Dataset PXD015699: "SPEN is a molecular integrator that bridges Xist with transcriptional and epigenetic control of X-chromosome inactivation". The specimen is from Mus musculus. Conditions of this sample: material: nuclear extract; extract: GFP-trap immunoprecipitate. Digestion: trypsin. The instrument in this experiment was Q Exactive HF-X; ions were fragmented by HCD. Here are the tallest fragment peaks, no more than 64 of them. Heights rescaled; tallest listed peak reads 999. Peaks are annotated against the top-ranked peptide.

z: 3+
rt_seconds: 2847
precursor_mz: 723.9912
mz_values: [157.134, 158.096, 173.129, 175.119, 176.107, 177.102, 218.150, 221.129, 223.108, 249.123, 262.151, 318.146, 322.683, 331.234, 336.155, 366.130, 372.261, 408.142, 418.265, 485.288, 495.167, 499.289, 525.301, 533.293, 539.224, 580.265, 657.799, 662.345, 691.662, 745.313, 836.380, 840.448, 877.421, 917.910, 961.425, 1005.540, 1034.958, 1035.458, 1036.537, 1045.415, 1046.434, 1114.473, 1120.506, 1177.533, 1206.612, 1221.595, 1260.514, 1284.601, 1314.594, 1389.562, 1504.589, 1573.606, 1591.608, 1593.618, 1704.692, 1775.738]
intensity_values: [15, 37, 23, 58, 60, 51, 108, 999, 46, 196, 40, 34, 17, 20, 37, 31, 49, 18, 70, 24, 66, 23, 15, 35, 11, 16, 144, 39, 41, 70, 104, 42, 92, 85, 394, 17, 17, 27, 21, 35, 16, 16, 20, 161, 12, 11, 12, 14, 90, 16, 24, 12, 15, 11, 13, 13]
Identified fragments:
- y2 +AK, 218.150
- y3 +I, 331.234
- y4 +S, 418.265
- y5 +D, 533.293
- y9, 877.421
- y11 +QD, 1120.506
- y12 +G, 1177.533
- y13 +H, 1314.594
- y13²⁺, 657.799
- y16²⁺ +DEI, 836.380
- y17²⁺ +Y, 917.910
- y18²⁺ +S, 961.425
- y19²⁺ +F, 1034.958
- b2 +TF, 249.123
- b3 +S, 336.155
- y12-H2O²⁺, 580.265
- b3-H2O, 318.146
- a2, 221.129
- internal-SYD, 366.130
- internal-YDE, 408.142
- y19²⁺+i, 1035.458
Candidate peptides:
#1 TFSYDEIHGQDSGAEDSIAK - 99%
PTMs: none
Precursor error: +0.9 ppm
Share of listed intensity explained: 73%
Bond coverage: 12 of 19
From protein: Chromosome-associated kinesin KIF4 (Kif4, P33174)
Residues: 800-819
Neutral mass: 2168.952 Da
Order taken from the database: D5-I7, Q10-D11, S12-E15, A19-K20